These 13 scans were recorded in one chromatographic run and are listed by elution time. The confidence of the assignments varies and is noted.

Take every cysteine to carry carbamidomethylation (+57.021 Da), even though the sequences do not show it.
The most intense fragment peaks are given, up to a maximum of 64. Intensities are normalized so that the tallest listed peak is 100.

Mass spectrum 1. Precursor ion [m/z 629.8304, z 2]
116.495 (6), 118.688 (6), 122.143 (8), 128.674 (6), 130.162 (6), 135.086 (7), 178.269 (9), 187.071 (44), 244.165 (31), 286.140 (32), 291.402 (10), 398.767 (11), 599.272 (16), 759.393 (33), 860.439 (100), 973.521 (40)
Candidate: GEVLTEGSIEPK
P(correct): 0.90
Modifications: none
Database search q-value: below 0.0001
Peak annotations:
187.071,b2
244.165,y2
286.140,b3
759.393,y7
860.439,y8
973.521,y9

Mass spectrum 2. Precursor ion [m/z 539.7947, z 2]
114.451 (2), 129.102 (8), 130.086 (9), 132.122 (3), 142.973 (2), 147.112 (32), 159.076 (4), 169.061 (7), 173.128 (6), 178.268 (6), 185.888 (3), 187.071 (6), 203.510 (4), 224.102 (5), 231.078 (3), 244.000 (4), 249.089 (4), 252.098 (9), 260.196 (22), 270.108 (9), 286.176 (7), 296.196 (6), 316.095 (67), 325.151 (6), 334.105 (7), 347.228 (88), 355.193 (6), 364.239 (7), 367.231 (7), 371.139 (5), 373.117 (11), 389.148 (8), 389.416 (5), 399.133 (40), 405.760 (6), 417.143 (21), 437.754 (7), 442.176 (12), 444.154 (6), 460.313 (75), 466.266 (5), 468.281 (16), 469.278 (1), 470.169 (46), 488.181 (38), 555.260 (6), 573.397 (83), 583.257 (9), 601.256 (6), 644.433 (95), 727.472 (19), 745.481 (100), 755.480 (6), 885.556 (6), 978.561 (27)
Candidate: EGM(ox)TAIISIK
P(correct): 0.70
Alternative assignments: EGM(ox)TAILSIK (confidence 0.15); EGM(ox)TAIISLK (confidence 0.15)
Peak annotations (first sequence):
129.102,y1-H2O
130.086,y1-NH3
147.112,y1
159.076,a2
169.061,b2-H2O
187.071,b2
231.078,internal M(ox)T-H2O
249.089,internal M(ox)T
260.196,y2
270.108,b3-CH4SO
286.176,internal TAI
316.095,b3-H2O
334.105,b3
347.228,y3
364.239,y7-H2O 2+
417.143,b4-H2O
437.754,y8-H2O 2+
460.313,y4
466.266,y9-H2O 2+
488.181,b5-H2O
573.397,y5
644.433,y6
727.472,y7-H2O
745.481,y7

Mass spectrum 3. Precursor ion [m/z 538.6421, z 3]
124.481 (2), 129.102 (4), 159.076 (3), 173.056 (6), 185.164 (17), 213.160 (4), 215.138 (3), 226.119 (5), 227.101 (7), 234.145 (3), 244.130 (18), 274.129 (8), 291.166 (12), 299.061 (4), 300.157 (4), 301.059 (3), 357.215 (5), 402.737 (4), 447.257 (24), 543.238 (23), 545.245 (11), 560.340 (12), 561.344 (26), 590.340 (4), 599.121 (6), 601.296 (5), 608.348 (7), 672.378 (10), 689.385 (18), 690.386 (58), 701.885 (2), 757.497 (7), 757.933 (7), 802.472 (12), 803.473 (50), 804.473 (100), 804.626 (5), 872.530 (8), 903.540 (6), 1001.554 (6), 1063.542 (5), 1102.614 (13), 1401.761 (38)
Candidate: VLGEITEDKLEIVR
P(correct): 0.99
Modifications: none
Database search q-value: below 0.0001
From protein: GMP synthase [glutamine-hydrolyzing] (guaA, P64296)
Organism: Staphylococcus aureus
Peak annotations:
185.164,a2
213.160,b2
608.348,y10 2+
757.497,y6
757.933,y13 2+
872.530,y7
1001.554,y8
1102.614,y9
1401.761,y12

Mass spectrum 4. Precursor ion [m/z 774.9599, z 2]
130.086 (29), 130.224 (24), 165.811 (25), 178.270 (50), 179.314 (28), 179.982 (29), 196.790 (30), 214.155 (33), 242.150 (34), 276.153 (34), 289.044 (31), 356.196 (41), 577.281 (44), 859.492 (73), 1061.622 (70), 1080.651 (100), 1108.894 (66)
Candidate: QINIHITQIVIEK
P(correct): 0.90
Modifications: none
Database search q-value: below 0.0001
Peak annotations:
130.086,y1-NH3
214.155,a2
242.150,b2
276.153,y2
356.196,b3
1061.622,b9
1080.651,y9

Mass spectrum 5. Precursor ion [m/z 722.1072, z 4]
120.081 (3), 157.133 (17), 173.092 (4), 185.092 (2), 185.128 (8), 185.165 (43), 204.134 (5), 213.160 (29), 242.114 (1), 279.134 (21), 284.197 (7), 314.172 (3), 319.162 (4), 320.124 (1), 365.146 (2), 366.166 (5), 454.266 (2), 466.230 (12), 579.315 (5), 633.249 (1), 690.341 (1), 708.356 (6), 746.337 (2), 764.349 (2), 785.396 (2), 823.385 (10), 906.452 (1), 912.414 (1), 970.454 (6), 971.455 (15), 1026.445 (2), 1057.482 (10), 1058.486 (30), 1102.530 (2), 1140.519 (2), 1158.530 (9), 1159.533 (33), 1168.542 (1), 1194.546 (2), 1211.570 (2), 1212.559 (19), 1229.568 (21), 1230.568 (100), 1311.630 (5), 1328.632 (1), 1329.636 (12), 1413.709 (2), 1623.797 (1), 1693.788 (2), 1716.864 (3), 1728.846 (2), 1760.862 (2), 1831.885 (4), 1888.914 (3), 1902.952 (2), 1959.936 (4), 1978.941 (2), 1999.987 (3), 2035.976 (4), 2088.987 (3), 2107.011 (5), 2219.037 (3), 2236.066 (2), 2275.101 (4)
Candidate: TKLPQNFMWGGALAANQFEGGYDKGGK
P(correct): 0.60
Peak annotations:
120.081,immonium F
204.134,y2
764.349,y8-NH3
785.396,b15-NH3 2+
906.452,b17-NH3 2+
1057.482,y10
1102.530,y21 2+
1159.533,y22 2+
1168.542,y11-NH3
1328.632,y25 2+
2219.037,b21
Further peaks fit a co-eluting peptide: IVATSFDEIFDGK (2+), giving b2 213.160, b3 284.197, y3 319.162, y4 466.230, y5 579.315, y6 708.356, y7 823.385, y8 970.454, y10 1158.530, y11 1229.568

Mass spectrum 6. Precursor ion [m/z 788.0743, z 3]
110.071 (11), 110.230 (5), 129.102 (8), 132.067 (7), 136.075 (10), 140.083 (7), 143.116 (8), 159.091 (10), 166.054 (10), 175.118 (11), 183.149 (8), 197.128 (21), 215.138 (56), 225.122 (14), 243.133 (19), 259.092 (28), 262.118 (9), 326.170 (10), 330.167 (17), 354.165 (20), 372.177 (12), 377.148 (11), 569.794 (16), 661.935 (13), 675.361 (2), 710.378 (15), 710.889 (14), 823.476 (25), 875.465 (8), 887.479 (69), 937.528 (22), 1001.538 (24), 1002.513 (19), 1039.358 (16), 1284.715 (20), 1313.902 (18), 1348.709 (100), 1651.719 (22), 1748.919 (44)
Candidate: EIEELSELAPLHNPANLM(ox)GIR
P(correct): 0.90
Modifications: oxidation on M18
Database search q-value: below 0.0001
From protein: Acetate kinase (ackA, Q931P6)
Organism: Staphylococcus aureus
Peak annotations:
110.071,immonium H
175.118,y1
215.138,a2
225.122,b2-H2O
243.133,b2
259.092,internal EE
330.167,internal ELS
354.165,b3-H2O
372.177,b3
569.794,y10 2+
710.378,y13 2+
823.476,y8-CH4SO
887.479,y8
937.528,y9-CH4SO
1001.538,y9
1284.715,y12-CH4SO
1348.709,y12
1748.919,y16

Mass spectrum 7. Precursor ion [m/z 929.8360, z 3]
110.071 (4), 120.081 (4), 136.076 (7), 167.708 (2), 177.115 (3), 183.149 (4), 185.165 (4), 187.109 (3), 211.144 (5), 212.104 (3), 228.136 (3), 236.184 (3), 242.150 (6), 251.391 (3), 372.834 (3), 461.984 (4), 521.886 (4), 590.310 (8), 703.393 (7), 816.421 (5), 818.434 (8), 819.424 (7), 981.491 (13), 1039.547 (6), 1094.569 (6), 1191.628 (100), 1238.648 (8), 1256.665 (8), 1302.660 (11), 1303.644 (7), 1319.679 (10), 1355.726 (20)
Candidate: LVEM(ox)VRPQLSSVIQPLYDIGAVGMR
P(correct): 0.90
Modifications: oxidation on M4
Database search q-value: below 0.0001
From protein: Catabolite control protein A (ccpA, P67655)
Organism: Staphylococcus aureus
Peak annotations:
136.076,immonium Y
183.149,internal PL-CO
185.165,a2
187.109,internal SV
211.144,internal PL
228.136,internal GAV
242.150,internal QL
590.310,y6
703.393,y7
818.434,y8
981.491,y9
1094.569,y10
1191.628,y11
1238.648,b11-H2O
1256.665,b11
1302.660,y12-NH3
1319.679,y12
1355.726,b12

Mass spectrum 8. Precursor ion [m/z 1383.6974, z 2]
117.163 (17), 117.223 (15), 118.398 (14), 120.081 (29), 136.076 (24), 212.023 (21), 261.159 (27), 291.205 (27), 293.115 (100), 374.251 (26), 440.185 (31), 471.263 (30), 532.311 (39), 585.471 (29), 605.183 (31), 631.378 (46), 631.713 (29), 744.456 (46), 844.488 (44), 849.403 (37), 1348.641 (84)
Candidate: YEFIGGLSPLAGTTDDQADALVSALNK
P(correct): 0.60
Peak annotations:
120.081,immonium F
136.076,immonium Y
261.159,y2
293.115,b2
440.185,b3
532.311,y5
631.378,y6
744.456,y7

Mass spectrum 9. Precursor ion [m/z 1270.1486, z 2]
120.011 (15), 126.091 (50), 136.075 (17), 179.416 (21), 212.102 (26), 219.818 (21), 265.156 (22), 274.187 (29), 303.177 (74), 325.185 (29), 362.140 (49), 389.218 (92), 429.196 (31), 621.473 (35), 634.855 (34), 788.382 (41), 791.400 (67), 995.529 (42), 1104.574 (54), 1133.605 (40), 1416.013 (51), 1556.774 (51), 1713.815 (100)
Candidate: (ac)-AFKLPNLPYAYDALEPYIDQR
P(correct): 0.85
Modifications: acetylation on the N-terminus
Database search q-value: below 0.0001
From protein: Superoxide dismutase [Mn/Fe] 2 (sodM, P66830)
Organism: Staphylococcus aureus
Peak annotations:
136.075,immonium Y
212.102,internal PN
303.177,y2
325.185,internal LPN
389.218,b3
429.196,internal DALE
791.400,y6
1104.574,y9
1713.815,y14

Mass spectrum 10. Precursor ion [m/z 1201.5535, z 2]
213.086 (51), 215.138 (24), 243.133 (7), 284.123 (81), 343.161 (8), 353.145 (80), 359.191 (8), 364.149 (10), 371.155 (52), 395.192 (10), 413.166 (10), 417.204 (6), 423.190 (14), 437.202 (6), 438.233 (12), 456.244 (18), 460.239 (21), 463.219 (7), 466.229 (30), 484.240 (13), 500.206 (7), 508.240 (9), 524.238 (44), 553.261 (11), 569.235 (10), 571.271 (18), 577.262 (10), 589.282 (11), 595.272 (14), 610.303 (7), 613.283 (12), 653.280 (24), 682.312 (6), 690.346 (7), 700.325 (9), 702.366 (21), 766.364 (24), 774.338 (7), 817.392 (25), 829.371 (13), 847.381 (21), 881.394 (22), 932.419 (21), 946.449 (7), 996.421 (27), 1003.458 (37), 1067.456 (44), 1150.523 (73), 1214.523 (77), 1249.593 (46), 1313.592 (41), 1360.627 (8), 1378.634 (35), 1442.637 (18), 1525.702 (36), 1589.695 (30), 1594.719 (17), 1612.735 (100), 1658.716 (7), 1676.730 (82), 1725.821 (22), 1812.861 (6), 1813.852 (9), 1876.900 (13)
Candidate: EIPDASISFEVFADDLETM(ox)EK
P(correct): 0.99
Modifications: oxidation on M19
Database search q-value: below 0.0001
Peak annotations:
215.138,a2
243.133,b2
284.123,internal PDA
359.191,y3-CH4SO
364.149,internal SFE
371.155,internal PDAS
423.190,y3
437.202,b4-H2O
460.239,y4-CH4SO
463.219,internal SFEV
484.240,internal PDASI
508.240,b5-H2O
524.238,y4
571.271,internal PDASIS
589.282,y5-CH4SO
595.272,b6-H2O
613.283,b6
653.280,y5
702.366,y6-CH4SO
766.364,y6
817.392,y7-CH4SO
881.394,y7
932.419,y8-CH4SO
996.421,y8
1003.458,y9-CH4SO
1067.456,y9
1150.523,y10-CH4SO
1214.523,y10
1249.593,y11-CH4SO
1313.592,y11
1378.634,y12-CH4SO
1442.637,y12
1525.702,y13-CH4SO
1589.695,y13
1612.735,y14-CH4SO
1658.716,y14-H2O
1676.730,y14
1725.821,y15-CH4SO
1812.861,y16-CH4SO
1813.852,y16-CH4SO M+1

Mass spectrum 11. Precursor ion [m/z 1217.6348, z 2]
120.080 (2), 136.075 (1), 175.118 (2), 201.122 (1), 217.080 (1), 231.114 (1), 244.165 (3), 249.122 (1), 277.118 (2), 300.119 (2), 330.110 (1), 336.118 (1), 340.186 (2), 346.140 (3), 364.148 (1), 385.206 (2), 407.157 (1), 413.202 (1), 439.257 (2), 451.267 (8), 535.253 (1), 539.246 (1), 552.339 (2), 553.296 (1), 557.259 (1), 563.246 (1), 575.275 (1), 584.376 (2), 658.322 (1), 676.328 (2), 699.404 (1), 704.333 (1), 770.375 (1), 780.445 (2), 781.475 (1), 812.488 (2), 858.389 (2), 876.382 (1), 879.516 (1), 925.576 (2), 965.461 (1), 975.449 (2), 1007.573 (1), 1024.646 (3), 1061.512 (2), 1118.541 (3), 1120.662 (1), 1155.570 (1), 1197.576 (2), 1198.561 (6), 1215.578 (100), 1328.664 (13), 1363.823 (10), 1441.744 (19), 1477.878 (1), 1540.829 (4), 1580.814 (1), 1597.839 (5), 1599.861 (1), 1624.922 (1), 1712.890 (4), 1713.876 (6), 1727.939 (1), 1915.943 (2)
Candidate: VMDTFESFNPEIVILDVQLPK
P(correct): 0.90
Modifications: none
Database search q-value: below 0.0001
From protein: Response regulator protein GraR (graR, Q932F1)
Organism: Staphylococcus aureus
Peak annotations:
120.080,immonium F
231.114,b2
244.165,y2
346.140,b3
584.376,y5
699.404,y6
812.488,y7
925.576,y8
1024.646,y9
1363.823,y12
1477.878,y13
1624.922,y14
Further peaks fit a co-eluting peptide: ETSLSGFDGVLIPGGFSFGDYLR (2+), giving y1 175.118, y3 451.267, y9 1061.512, y11 1215.578, y12 1328.664, y13 1441.744, y15 1597.839

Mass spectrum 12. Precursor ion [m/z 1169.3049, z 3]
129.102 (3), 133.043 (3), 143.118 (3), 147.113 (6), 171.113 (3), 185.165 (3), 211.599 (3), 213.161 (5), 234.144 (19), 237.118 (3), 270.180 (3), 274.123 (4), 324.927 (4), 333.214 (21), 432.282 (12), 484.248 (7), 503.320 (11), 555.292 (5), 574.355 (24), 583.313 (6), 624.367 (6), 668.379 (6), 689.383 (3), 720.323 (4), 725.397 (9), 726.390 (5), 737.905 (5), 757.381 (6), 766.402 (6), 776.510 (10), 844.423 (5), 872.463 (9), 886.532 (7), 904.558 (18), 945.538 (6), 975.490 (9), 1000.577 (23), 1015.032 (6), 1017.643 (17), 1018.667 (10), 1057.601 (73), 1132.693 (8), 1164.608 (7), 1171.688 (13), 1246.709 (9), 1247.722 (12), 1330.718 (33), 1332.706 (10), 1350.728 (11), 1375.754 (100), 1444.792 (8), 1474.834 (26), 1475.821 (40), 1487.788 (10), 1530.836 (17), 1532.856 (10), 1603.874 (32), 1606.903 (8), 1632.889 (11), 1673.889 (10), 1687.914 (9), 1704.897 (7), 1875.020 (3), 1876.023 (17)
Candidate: VLVTLLHQLNDEVETGLTSLCIGGGQAIAAVVSK
P(correct): 0.99
Modifications: only the fixed ones
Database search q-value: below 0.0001
From protein: Probable acetyl-CoA acyltransferase (SAV0354, Q99WM3)
Organism: Staphylococcus aureus
Peak annotations:
129.102,y1-H2O
133.043,immonium C(cam)
143.118,internal GL-CO
147.113,y1
171.113,internal GL
185.165,a2
213.161,b2
234.144,y2
270.180,internal AVV
274.123,internal LC
333.214,y3
432.282,y4
503.320,y5
574.355,y6
737.905,b13 2+
776.510,b7
872.463,b16-H2O 2+
886.532,y9
904.558,b8
1000.577,y11
1017.643,b9
1057.601,y12
1246.709,b11
1247.722,b11 M+1
1330.718,y14
1375.754,b12
1474.834,b13
1530.836,y16
1603.874,b14
1687.914,b15-NH3
1704.897,b15
1875.020,b17

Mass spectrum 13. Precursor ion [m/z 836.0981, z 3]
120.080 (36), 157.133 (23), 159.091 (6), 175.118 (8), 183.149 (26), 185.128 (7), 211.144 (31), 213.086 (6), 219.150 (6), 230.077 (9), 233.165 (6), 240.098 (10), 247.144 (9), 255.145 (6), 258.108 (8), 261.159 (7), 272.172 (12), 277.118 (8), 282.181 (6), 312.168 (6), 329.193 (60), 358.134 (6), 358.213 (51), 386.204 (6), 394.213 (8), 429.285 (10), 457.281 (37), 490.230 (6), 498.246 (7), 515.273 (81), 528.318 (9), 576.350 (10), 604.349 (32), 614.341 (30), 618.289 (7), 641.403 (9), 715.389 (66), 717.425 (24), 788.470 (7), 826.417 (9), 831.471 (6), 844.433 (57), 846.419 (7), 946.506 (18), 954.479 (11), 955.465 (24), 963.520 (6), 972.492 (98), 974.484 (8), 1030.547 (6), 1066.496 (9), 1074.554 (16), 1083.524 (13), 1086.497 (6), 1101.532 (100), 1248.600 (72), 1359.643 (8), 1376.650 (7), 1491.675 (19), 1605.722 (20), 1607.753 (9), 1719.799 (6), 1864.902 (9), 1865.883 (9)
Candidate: AIPIFVFLNDQFEQETVWGPR
P(correct): 0.99
Modifications: none
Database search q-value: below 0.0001
Peak annotations:
120.080,immonium F
157.133,a2
159.091,immonium W
175.118,y1
183.149,internal IP-CO
185.128,b2
211.144,internal IP
219.150,internal FV-CO
230.077,internal ND
233.165,internal IF-CO
240.098,internal EQ-H2O
247.144,internal FV
255.145,y2-NH3
258.108,internal EQ
261.159,internal IF
272.172,y2
277.118,internal FE
282.181,b3
312.168,y3-NH3
329.193,y3
358.134,internal NDQ
358.213,internal PIF
394.213,internal FVF
457.281,internal PIFV
490.230,internal FLND
498.246,y4-NH3
515.273,y4
604.349,internal PIFVF
614.341,y5
641.403,b6
715.389,y6
788.470,b7
826.417,y7-H2O
844.433,y7
954.479,y8-H2O
955.465,y8-NH3
972.492,y8
1083.524,y9-H2O
1101.532,y9
1248.600,y10
1359.643,y11-NH3
1376.650,y11
1491.675,y12
1605.722,y13
1865.883,y15

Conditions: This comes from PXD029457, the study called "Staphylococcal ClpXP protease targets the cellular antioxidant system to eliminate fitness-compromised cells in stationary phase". Sample organism: Staphylococcus aureus. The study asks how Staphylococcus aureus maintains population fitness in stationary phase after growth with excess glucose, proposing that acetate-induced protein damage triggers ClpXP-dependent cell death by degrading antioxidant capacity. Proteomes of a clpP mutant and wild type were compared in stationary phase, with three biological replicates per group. Protease: trypsin. Spectra were acquired on Orbitrap Fusion Lumos.